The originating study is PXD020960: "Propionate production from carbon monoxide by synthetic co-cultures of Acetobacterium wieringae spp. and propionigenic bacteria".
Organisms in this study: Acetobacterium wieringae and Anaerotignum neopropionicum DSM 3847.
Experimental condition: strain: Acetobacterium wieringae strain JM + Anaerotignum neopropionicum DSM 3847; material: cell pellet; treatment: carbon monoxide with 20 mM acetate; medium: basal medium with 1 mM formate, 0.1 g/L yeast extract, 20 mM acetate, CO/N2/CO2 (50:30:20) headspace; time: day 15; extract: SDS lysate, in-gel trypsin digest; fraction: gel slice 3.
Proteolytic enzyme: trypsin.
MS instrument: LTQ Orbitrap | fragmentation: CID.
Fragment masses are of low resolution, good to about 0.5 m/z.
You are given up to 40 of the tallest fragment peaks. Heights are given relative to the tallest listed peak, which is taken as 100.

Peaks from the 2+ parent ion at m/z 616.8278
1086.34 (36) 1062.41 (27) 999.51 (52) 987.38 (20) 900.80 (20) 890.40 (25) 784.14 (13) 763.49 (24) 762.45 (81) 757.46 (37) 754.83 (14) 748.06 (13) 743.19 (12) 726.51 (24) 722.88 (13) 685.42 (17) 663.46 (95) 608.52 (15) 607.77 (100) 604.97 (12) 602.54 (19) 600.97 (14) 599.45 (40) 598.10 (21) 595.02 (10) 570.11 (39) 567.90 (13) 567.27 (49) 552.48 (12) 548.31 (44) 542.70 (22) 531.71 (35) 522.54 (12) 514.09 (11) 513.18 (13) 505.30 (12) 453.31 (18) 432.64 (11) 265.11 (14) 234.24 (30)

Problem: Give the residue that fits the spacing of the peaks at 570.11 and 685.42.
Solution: The observed gap, 115.31, agrees with the residue mass of aspartate (D), 115.03.

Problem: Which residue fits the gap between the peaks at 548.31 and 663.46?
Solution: The difference is 115.15, which corresponds to aspartate (D), residue mass 115.03.

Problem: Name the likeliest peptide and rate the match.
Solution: VAGDKVDASGVSK, 99%

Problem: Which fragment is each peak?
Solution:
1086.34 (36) [b12] 1062.41 (27) [y11] 999.51 (52) [b11] 987.38 (20) [?] 900.80 (20) [?] 890.40 (25) [y9] 784.14 (13) [?] 763.49 (24) [y8 isotope] 762.45 (81) [y8] 757.46 (37) [?] 754.83 (14) [?] 748.06 (13) [?] 743.19 (12) [?] 726.51 (24) [?] 722.88 (13) [?] 685.42 (17) [b7] 663.46 (95) [y7] 608.52 (15) [?] 607.77 (100) [p-H2O 2+] 604.97 (12) [?] 602.54 (19) [?] 600.97 (14) [?] 599.45 (40) [?] 598.10 (21) [?] 595.02 (10) [?] 570.11 (39) [b6] 567.90 (13) [?] 567.27 (49) [y12 2+] 552.48 (12) [?] 548.31 (44) [y6] 542.70 (22) [?] 531.71 (35) [y11 2+] 522.54 (12) [?] 514.09 (11) [?] 513.18 (13) [?] 505.30 (12) [?] 453.31 (18) [b5-H2O] 432.64 (11) [?] 265.11 (14) [?] 234.24 (30) [y2]

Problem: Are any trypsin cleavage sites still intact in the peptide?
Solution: 1, located after K5.